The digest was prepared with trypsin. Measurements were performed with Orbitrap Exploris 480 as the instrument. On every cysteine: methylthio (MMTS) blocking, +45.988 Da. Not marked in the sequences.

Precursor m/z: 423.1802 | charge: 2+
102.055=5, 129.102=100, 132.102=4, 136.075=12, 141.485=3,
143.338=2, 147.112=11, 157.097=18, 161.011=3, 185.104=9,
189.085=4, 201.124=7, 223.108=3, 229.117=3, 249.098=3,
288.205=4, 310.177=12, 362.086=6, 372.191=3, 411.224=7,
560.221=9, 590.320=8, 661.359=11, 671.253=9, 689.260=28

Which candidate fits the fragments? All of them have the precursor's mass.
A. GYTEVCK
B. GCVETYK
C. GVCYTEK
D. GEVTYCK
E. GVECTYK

Candidate E: GVECTYK.

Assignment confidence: very strong
Identified fragments:
102.055	imm E
129.102	a2
136.075	imm Y
147.112	y1
157.097	b2
201.124	VE-CO internal
229.117	VE internal
310.177	y2
411.224	y3
560.221	y4
671.253	y5-H2O
689.260	y5